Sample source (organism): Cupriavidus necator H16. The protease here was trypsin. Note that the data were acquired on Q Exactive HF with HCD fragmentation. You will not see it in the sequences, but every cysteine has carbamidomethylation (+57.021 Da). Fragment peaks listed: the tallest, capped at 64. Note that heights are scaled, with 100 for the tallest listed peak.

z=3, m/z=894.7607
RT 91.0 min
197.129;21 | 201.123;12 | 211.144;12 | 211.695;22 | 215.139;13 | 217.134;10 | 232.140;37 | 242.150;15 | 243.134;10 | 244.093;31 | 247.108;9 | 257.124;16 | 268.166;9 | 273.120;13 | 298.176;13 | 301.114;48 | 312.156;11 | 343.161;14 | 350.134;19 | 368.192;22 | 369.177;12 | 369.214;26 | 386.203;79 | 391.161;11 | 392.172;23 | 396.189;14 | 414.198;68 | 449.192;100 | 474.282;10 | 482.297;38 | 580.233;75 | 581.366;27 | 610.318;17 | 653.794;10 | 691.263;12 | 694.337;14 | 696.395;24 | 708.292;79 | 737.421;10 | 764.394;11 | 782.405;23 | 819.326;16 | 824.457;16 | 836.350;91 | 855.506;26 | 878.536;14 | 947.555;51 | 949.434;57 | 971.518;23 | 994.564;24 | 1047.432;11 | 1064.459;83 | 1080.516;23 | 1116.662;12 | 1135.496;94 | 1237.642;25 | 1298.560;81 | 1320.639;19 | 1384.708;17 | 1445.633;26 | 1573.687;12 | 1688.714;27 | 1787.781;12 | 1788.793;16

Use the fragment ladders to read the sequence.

Converting the precursor at m/z 894.7607 (3+) to neutral mass gives 2681.260 Da.

Starting from water plus a proton (19.018), the y series reads from the C-terminus:
y2 232.140: +213.122 = a gap, perhaps G + R, or N + V
y3 392.172: +160.032 = C(+57.02)
y4 449.192: +57.020 = G
y5 580.233: +131.041 = M
y6 708.292: +128.059 = Q
y7 836.350: +128.058 = Q
y8 949.434: +113.084 = L/I
y9 1064.459: +115.025 = D
y10 1135.496: +71.037 = A
y11 1298.560: +163.064 = Y
y12 1445.633: +147.073 = F
y13 1573.687: +128.054 = Q
y14 1688.714: +115.027 = D
y15 1787.781: +99.067 = V
Remainder from the last y ion to MH+: 894.49 = an unread stretch

b ladder as read from the N-terminus, with a proton (1.007) as the base:
b 244.093: +243.086 = a gap, perhaps D + Q, or E + N, or G + W
b 301.114: +57.021 = G
b 414.198: +113.084 = L/I
b 610.318: +196.120 = a gap, perhaps P + V
b 782.405: +172.087 = a gap, perhaps A + T
b 994.564: +212.159 = a gap, perhaps L/I + V
b 1237.642: +243.078 = a gap, perhaps D + Q, or E + N
b 1384.708: +147.066 = F

Joining the ladders at b 782.405 and y 1787.781: 113.09 = L/I

Partial sequence: [243.086]GL[196.120][172.087]LVDQFYADLQQMGC[213.122]. L is written for L/I.

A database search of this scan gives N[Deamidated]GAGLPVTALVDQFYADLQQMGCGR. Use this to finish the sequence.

The gap of 243.086 is N[Deamidated]GA, calculated 243.086.
The gap of 196.120 is PV, calculated 196.121.
The gap of 172.087 is TA, calculated 172.085.
The gap of 213.122 is GR, calculated 213.123.
Its calculated mass is 2681.258 Da, and the precursor gives 2681.260.

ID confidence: 95%
Matched peaks: 197.129: PV internal, 201.123: VT internal, 211.144: LP internal, 232.140: y2, 242.150: LQ internal, 244.093: b3, 257.124: QQ internal, 268.166: GLP internal, 273.120: a4, 298.176: PVT internal, 301.114: b4, 343.161: VDQ internal, 350.134: YAD internal, 369.214: PVTA internal, 386.203: a5, 391.161: DQF internal, 392.172: y3, 396.189: b5-H2O, 414.198: b5, 449.192: y4, 482.297: PVTAL internal, 580.233: y5, 581.366: PVTALV internal, 610.318: b7, 691.263: y6-NH3, 694.337: b8-NH3, 708.292: y6, 764.394: b9-H2O, 782.405: b9, 819.326: y7-NH3, 836.350: y7, 949.434: y8, 994.564: b11, 1047.432: y9-NH3, 1064.459: y9, 1135.496: y10, 1237.642: b13, 1298.560: y11, 1384.708: b14, 1445.633: y12, 1573.687: y13, 1688.714: y14, 1787.781: y15, 1788.793: y15 M+1